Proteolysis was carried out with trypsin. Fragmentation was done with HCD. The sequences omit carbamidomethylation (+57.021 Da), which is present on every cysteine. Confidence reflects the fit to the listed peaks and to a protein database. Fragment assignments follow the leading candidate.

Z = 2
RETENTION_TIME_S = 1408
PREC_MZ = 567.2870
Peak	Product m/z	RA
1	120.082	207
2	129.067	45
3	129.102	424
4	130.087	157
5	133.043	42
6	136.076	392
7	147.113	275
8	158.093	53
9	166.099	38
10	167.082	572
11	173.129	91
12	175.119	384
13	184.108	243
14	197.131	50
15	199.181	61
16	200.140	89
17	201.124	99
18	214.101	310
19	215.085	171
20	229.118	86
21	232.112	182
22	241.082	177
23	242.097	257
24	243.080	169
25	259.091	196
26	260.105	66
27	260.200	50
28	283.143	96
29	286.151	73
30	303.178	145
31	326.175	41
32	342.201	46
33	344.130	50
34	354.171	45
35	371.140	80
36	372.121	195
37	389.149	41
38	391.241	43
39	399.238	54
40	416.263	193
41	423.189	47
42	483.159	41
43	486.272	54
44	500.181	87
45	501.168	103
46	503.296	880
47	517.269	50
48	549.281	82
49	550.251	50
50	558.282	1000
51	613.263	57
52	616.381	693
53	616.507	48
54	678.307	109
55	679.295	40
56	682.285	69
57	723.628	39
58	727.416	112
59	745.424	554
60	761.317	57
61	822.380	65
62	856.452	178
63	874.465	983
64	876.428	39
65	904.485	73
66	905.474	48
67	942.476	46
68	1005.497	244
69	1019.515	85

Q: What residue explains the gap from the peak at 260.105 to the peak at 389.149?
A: Gap of 129.044 observed, consistent with residue mass 129.043 for glutamate (E).

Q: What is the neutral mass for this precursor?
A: Subtract 1.00728 from the m/z and multiply the result by 2: 1132.559 Da.

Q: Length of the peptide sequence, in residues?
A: Residues: 9.

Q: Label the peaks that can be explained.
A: {"y1 +R": 175.119, "y2 +Q": 303.178, "y3 +L": 416.263, "y4 +S": 503.296, "y5 +L": 616.381, "y6 +E": 745.424, "y7 +E": 874.465, "y8 +M": 1005.497, "b2 +QM": 260.105, "b3 +E": 389.149, "y1-NH3": 158.093, "y2-NH3": 286.151, "y3-NH3": 399.238, "y4-NH3": 486.272, "y6-H2O": 727.416, "y7-H2O": 856.452, "b2-H2O": 242.097, "b2-NH3": 243.080, "b3-H2O": 371.140, "b3-NH3": 372.121, "b4-H2O": 500.181, "b4-NH3": 501.168, "b5-H2O": 613.263, "a2": 232.112, "prec-H2O^2+": 558.282, "internal LS-CO": 173.129, "internal LS": 201.124, "internal EE-H2O": 241.082, "internal EE": 259.091}

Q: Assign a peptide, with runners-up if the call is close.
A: QMEELSLQR (prob. 99%)

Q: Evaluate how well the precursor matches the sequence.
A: The calculated value is m/z 567.2846, and the resulting error is +4.2 ppm.

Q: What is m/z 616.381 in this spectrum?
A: You are looking at y5 at m/z 616.381, which corresponds to the last 5 residues (LSLQR), charge 1+.

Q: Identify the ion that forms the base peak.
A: m/z 558.282 is labelled prec-H2O^2+, which refers to the whole peptide after loss of water.

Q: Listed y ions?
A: y1, y2, y3, y4, y5, y6, y7 and y8.